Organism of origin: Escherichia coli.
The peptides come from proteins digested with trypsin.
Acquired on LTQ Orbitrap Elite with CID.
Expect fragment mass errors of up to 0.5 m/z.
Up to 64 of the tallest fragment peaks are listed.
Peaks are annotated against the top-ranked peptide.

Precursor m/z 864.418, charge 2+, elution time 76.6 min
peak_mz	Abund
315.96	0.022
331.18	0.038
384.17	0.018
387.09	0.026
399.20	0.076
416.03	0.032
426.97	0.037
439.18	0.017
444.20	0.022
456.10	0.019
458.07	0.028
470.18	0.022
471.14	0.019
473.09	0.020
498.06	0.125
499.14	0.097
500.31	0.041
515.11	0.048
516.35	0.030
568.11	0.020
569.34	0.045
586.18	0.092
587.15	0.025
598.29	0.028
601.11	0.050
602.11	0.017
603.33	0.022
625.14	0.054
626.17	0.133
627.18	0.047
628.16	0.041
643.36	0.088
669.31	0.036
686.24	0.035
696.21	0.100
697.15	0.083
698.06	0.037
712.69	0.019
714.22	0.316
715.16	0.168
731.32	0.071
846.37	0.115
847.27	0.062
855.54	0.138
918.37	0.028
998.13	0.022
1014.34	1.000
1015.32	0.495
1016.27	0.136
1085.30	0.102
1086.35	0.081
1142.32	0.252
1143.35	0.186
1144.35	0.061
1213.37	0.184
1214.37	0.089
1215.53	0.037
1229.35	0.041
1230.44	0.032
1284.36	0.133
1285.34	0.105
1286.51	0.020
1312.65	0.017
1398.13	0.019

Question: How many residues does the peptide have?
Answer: The peptide is 17 residues long.

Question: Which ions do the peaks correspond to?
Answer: b3 (331.18) | y3-H2O (384.17) | a4 (416.03) | b4-NH3 (426.97) | b4 (444.20) | b5-NH3 (498.06) | b5 (515.11) | b6-H2O (568.11) | b6-NH3 (569.34) | b6 (586.18) | b6 M+1 (587.15) | b7-H2O (625.14) | b7-NH3 (626.17) | b7-NH3 M+1 (627.18) | b7 (643.36) | a8 (686.24) | b8-H2O (696.21) | b8 (714.22) | b8 M+1 (715.16) | y6 (731.32) | y7 (846.37) | y7 M+1 (847.27) | precursor-H2O 2+ (855.54) | y9 (1014.34) | y9 M+1 (1015.32) | y10 (1085.30) | y10 M+1 (1086.35) | y11 (1142.32) | y11 M+1 (1143.35) | y12 (1213.37) | y12 M+1 (1214.37) | b13 (1229.35) | b13 M+1 (1230.44) | y13 (1284.36) | y13 M+1 (1285.34)

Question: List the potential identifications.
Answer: QAMIAAGAPADCEPQVR
Conf.: 0.99

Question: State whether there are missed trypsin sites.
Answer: There are none.